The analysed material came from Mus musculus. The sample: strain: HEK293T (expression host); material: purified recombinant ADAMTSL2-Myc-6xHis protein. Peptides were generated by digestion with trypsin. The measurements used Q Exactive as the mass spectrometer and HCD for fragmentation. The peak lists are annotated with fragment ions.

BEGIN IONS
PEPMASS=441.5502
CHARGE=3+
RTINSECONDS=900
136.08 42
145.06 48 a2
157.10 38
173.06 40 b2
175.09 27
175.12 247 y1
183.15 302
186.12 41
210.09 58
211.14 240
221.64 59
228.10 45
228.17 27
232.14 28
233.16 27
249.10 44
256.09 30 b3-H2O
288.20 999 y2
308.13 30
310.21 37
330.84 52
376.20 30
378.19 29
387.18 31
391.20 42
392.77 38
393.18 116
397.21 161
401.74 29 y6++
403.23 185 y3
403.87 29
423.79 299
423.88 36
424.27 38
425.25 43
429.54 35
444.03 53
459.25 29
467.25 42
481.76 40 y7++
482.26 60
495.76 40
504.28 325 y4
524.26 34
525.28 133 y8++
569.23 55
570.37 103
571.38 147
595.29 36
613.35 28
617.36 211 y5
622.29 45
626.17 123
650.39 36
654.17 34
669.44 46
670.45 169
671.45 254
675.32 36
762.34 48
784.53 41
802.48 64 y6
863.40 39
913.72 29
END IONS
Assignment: DGTSC(+57.02)K(+57.02)LTDLR
ID confidence: 90%
Calculated monoisotopic mass: 1321.6296 Da; Intensity explained: 40%; Bond coverage: 9 of 10; Source protein: ADAMTS-like protein 2 (Adamtsl2, Q7TSK7); Location: 167-177; Protein's organism: Mus musculus; Observed mass: 1321.629 Da